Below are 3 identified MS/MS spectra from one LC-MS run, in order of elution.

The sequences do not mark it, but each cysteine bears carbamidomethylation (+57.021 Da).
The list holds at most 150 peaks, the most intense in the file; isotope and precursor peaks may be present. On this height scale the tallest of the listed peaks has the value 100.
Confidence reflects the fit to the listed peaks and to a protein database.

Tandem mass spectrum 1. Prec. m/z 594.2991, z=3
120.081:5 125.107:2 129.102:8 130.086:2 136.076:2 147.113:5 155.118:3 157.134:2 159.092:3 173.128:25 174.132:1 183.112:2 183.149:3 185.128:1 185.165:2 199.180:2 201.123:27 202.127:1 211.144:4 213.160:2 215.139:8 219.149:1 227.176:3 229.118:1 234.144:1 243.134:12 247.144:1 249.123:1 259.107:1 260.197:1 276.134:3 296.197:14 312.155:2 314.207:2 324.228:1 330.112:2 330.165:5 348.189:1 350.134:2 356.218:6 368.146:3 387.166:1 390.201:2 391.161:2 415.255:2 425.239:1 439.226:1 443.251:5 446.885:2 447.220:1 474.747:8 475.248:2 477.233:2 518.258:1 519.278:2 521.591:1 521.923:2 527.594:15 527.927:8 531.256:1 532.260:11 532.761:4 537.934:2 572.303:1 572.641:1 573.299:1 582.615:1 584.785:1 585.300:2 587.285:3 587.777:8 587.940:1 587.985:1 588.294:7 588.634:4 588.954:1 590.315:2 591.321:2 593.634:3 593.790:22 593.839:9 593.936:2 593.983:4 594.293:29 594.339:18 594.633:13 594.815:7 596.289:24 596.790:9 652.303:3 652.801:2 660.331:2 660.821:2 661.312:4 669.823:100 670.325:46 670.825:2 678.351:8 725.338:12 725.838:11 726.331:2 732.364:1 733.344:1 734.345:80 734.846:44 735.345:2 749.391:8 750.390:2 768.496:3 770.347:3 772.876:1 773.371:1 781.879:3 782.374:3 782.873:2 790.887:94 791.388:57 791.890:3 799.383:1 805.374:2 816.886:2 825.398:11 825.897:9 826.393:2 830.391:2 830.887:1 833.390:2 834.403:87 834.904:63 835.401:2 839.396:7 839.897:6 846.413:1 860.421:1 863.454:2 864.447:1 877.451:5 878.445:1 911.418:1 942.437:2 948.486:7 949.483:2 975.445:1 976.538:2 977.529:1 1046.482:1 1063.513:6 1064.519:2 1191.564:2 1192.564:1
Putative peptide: LSLEFQDAQASSRNSK
Assignment confidence: confident, 99%
Lower-ranked matches: none in contention
Modifications: none | Error: +0.2 ppm
Interpreted peaks:
120.081: immonium F
129.102: y1-H2O
130.086: y1-NH3
147.113: y1
173.128: a2
174.132: a2 M+1
183.112: b2-H2O
201.123: b2
202.127: b2 M+1
215.139: internal LE-CO
234.144: y2
243.134: internal LE
276.134: internal FQ
296.197: b3-H2O
312.155: internal SLE-H2O
314.207: b3
330.165: internal SLE
348.189: y3
390.201: internal LEF
391.161: internal FQD
415.255: a4
425.239: b4-H2O
439.226: y8++
443.251: b4
474.747: y9++
475.248: y9++ M+1
477.233: internal SLEF
518.258: internal LEFQ
527.594: y14+++
527.927: y14+++ M+1
532.260: y10++
532.761: y10++ M+1
572.303: b5-H2O
587.285: y11-H2O++
587.777: y11-NH3++
588.294: prec-H2O+++
590.315: b5
591.321: y5
596.289: y11++
596.790: y11++ M+1
660.821: y12-H2O++
661.312: y12-NH3++
669.823: y12++
670.325: y12++ M+1
670.825: y12++ M+2
678.351: y6
725.338: y13-H2O++
725.838: y13-H2O++ M+1
732.364: y7-NH3
734.345: y13++
734.846: y13++ M+1
735.345: y13++ M+2
749.391: y7
750.390: y7 M+1
781.879: y14-H2O++
782.374: y14-H2O++ M+1
782.873: y14-H2O++ M+2
790.887: y14++
791.388: y14++ M+1
791.890: y14++ M+2
825.398: y15-H2O++
825.897: y15-H2O++ M+1
826.393: y15-H2O++ M+2
834.403: y15++
834.904: y15++ M+1
835.401: y15++ M+2
860.421: y8-NH3
877.451: y8
948.486: y9
949.483: y9 M+1
1046.482: y10-NH3
1063.513: y10
1064.519: y10 M+1
1191.564: y11
1192.564: y11 M+1

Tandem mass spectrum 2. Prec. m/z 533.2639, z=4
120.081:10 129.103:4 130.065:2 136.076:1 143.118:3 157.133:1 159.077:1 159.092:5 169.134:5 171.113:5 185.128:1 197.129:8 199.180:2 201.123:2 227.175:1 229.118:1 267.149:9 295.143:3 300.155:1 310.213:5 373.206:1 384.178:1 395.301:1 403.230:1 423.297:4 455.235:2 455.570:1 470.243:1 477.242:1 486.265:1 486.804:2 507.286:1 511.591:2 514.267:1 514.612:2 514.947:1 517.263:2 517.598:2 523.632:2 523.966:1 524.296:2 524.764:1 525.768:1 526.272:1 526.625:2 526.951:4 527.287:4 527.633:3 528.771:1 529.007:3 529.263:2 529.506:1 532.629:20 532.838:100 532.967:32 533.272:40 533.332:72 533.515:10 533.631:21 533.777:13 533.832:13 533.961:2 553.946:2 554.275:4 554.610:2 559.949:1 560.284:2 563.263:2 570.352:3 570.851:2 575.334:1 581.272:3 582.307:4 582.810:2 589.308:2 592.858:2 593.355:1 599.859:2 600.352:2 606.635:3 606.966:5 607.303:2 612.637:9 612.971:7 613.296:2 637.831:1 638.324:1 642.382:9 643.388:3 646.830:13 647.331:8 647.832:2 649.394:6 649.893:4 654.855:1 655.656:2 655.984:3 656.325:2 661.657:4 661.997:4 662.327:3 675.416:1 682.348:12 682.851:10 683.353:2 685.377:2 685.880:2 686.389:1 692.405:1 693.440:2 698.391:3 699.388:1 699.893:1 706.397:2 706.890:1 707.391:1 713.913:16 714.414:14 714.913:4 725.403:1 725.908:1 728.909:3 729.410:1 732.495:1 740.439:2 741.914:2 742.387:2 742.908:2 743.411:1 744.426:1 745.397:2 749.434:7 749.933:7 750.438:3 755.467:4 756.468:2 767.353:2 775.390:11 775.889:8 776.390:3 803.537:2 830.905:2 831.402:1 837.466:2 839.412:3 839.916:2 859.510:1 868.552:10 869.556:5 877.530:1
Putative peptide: FFGTQWAEIYRNHFWK
Assignment confidence: confident, 99%
Lower-ranked matches: none in contention
Modifications: none | Error: -0.3 ppm
Interpreted peaks:
120.081: immonium F
129.103: y1-H2O
136.076: immonium Y
159.092: immonium W
267.149: a2
295.143: b2
455.235: y10+++
455.570: y10+++ M+1
517.263: y11+++
517.598: y11+++ M+1
525.768: y7++
526.272: y7++ M+1
529.007: prec-NH3++++
559.949: y12+++
560.284: y12+++ M+1
563.263: b5-H2O
581.272: b5
582.307: y8++
582.810: y8++ M+1
612.637: y14+++
612.971: y14+++ M+1
637.831: y9-H2O++
638.324: y9-NH3++
646.830: y9++
647.331: y9++ M+1
647.832: y9++ M+2
661.657: y15+++
661.997: y15+++ M+1
662.327: y15+++ M+2
682.348: y10++
682.851: y10++ M+1
683.353: y10++ M+2
767.353: b6
775.390: y11++
775.889: y11++ M+1
776.390: y11++ M+2
830.905: y12-NH3++
831.402: y12-NH3++ M+1
839.412: y12++
839.916: y12++ M+1
Likely co-fragmented peptide: VAEVLRALGVWGGAAK (3+, m/z 532.98): b2 171.113, b3 300.155, y5 403.230, y6 589.308, y8 745.397

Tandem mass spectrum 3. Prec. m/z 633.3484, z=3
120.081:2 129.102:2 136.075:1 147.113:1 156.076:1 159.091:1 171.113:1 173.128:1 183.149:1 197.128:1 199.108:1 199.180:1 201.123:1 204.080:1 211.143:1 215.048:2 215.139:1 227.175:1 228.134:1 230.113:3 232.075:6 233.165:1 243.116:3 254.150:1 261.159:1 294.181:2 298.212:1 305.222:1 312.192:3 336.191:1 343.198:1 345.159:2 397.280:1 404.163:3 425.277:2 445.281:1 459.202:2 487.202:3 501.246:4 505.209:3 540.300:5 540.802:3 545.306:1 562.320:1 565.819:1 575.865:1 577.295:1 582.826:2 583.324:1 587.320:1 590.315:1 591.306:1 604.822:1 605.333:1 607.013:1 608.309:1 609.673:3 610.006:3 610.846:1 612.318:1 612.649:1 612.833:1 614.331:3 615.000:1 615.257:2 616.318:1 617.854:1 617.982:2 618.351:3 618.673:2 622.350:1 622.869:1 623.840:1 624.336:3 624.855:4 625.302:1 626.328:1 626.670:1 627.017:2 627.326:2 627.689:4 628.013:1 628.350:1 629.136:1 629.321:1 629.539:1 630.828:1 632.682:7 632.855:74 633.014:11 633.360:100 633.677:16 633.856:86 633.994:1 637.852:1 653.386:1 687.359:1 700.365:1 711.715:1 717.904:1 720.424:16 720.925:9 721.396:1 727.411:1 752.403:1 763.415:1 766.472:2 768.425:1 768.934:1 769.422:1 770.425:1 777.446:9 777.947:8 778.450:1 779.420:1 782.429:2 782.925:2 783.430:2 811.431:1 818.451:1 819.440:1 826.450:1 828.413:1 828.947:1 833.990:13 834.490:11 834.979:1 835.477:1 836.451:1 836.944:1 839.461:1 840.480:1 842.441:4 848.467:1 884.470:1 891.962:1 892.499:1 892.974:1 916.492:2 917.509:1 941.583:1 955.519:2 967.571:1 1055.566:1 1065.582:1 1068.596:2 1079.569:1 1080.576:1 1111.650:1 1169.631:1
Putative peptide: ACLNPVLYAFVSLKFR
Assignment confidence: probable, 90%
Lower-ranked matches: none in contention
Modifications: only the fixed ones | Error: -2.7 ppm
Interpreted peaks:
120.081: immonium F
136.075: immonium Y
204.080: a2
232.075: b2
345.159: b3
459.202: b4
565.819: y9++
609.673: y15+++
610.006: y15+++ M+1
720.424: y12++
720.925: y12++ M+1
768.934: y13-NH3++
777.446: y13++
777.947: y13++ M+1
778.450: y13++ M+2
833.990: y14++
834.490: y14++ M+1
967.571: y8

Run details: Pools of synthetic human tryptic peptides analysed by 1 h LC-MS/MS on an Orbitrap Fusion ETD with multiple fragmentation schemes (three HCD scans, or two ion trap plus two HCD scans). Sample conditions: run type: standard. MS2 fragmentation method: HCD. No biological sample was used; the peptides were synthesised.